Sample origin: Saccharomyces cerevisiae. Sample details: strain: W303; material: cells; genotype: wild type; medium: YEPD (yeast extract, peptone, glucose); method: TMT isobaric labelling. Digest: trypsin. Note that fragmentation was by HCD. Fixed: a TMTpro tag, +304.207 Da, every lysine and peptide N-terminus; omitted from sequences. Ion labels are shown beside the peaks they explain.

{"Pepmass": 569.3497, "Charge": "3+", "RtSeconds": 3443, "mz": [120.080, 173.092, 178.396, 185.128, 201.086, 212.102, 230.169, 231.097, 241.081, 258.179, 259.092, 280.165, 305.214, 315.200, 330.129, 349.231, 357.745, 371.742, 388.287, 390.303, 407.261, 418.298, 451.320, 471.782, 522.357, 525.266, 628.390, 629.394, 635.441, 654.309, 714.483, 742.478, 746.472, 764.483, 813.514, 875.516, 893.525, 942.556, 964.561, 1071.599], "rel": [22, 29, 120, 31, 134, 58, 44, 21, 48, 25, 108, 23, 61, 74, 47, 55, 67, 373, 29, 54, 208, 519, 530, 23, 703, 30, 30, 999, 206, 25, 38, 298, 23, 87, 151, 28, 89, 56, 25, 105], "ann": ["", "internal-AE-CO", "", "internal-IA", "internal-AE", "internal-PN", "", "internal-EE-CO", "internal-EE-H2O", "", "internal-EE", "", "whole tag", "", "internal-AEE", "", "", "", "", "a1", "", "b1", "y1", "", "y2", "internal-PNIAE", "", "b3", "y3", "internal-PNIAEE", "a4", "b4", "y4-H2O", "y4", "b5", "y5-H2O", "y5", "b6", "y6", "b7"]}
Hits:
  IPNIAEELAK: 99%
Modified residues: only the fixed ones | Elemental formula: C65[13C]14H134N14[15N]4O22 | Source protein: Histone promoter control protein 2 (HPC2, Q01448) | Position in protein: 65-74 | Precursor neutral mass: 1705.027 Da